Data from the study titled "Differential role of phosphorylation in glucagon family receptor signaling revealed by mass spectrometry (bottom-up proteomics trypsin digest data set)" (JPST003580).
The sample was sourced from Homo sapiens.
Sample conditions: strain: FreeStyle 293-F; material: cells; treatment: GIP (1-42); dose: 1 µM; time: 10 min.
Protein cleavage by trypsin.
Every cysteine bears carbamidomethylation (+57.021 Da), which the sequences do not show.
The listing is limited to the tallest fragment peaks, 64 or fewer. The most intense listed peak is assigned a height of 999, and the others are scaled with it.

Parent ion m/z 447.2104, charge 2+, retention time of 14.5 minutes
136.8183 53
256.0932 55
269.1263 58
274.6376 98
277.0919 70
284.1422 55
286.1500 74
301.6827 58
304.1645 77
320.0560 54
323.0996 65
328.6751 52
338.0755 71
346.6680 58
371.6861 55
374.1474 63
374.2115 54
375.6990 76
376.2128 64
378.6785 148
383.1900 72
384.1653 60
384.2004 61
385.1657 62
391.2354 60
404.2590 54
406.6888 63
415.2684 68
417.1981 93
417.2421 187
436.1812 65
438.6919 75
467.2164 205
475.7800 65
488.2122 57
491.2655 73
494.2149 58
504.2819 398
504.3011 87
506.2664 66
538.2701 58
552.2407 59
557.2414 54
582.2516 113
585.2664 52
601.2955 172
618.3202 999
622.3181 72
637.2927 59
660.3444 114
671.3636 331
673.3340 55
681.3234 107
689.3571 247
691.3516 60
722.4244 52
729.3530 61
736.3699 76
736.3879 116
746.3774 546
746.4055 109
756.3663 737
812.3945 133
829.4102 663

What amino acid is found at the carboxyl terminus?
R (arginine).

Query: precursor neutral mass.
892.406 Da, where the mass equals 2 times (m/z − 1.00728).

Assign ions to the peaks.
304.16: y2+ +ER | 417.24: y3+ +L | 504.28: y4+ +S | 618.32: y5+ +N | 689.36: y6+ +A | 746.38: y7+ +G | 286.15: y2-H2O+ | 601.30: y5-NH3+ | 729.35: y7-NH3+ | 438.69: parent-NH3++

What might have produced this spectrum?
M(ox)GANSLER (very high, 99%)

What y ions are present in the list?
y2, y3, y4, y5, y6 and y7.